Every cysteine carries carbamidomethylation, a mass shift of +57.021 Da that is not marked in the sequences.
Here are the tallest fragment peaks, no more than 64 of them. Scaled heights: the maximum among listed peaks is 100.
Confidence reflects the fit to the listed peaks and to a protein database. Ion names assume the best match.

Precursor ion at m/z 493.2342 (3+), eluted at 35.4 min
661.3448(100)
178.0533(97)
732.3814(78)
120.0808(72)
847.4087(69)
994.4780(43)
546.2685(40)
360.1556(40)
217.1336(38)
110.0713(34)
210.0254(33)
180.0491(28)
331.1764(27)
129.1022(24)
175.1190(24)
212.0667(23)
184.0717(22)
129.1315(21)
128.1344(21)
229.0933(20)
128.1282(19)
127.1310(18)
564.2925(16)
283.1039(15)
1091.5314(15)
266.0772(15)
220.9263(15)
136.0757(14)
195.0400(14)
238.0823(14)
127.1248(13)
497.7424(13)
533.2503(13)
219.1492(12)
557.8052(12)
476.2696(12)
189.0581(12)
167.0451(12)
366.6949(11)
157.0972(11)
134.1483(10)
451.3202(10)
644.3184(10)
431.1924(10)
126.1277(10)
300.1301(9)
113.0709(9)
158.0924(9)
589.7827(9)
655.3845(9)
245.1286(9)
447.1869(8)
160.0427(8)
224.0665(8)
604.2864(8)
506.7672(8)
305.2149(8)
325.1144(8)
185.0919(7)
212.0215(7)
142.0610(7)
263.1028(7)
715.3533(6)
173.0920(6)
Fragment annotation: 564.2925 -> y4+, 661.3448 -> y5+ +P, 331.1764 -> y5++, 732.3814 -> y6+ +A, 366.6949 -> y6++, 847.4087 -> y7+ +D, 994.4780 -> y8+ +F, 497.7424 -> y8++, 1091.5314 -> y9+ +P, 546.2685 -> y9++, 589.7827 -> y10++ +S, 229.0933 -> b2+ +NN, 300.1301 -> b3+ +A, 129.1022 -> y1-H2O+, 644.3184 -> y5-NH3+, 715.3533 -> y6-NH3+, 212.0667 -> b2-NH3+, 283.1039 -> b3-NH3+, 157.0972 -> int. SP-CO, 185.0919 -> int. SP, 217.1336 -> int. PF-CO, 245.1286 -> int. PF, 263.1028 -> int. FD, 360.1556 -> int. PFD, 431.1924 -> int. PFDA, 447.1869 -> int. SPFD, 120.0808 -> imm F
Possible peptides:
1. NNASPFDAPCRTK, probability 0.99
Modifications: only the fixed ones
Molecular formula: C61H96N20O21S
Theoretical neutral mass: 1476.6780 Da
Error: +1.9 ppm
Intensity explained: 55%
Backbone bonds with an ion: 8 of 12
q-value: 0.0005
Protein match: Transmembrane 9 superfamily member 1 (Tm9sf1, Q9DBU0)
Protein positions: 436-448
Species: Mus musculus
Observed mass: 1476.681 Da

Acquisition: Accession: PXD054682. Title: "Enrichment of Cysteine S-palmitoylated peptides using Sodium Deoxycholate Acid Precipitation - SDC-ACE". Species in the dataset: Acyrthosiphon pisum and Mus musculus. Recorded for this sample: material: tissue membrane protein fraction (pooled TMT mix of six tissues); tmt channels: kidney, heart, brain, liver, brown adipose tissue, white adipose tissue (2 replicates each), tissue mixture; extract: SDC-ACE enriched de-palmitoylated peptides; method: TMTpro labelling, high pH RP fractionation, Orbitrap Exploris 480, HCD; fraction: high pH fraction 03. The proteins had been digested by trypsin. Fragmentation | HCD.